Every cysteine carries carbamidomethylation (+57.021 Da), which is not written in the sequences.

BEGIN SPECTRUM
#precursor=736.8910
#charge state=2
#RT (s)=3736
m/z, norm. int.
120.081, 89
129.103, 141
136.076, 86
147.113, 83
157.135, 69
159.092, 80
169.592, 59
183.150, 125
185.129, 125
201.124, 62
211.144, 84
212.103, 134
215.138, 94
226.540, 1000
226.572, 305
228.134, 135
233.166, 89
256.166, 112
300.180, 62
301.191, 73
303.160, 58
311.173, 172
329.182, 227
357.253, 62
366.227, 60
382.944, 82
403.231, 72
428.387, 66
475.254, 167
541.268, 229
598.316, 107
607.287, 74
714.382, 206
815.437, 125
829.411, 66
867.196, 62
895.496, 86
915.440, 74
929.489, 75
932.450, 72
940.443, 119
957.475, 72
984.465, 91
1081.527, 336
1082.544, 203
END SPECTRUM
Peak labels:
- b10-H2O, 1081.527
- y6, 714.382
- y1-H2O, 129.103
- b2, 185.129
- y8-NH3, 940.443
- b3, 256.166
- imm(F), 120.081
- y1, 147.113
- y8, 957.475
- b4, 403.231
- a2, 157.135
- y7, 829.411
Interpretation: LAAFLQDPDQNLK - 99%
Formula: C66H105N17O21
Theoretical neutral mass: 1471.7671 Da
Intensity explained: 25%
Cleavages seen: 7 of 12
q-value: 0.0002

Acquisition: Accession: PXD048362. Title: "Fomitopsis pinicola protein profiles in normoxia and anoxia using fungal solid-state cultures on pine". Source species: Fomitopsis pinicola. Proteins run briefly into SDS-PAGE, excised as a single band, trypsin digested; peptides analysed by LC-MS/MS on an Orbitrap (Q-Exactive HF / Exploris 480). The protein sample was treated with trypsin for digestion. Spectra were acquired on Orbitrap Exploris 480.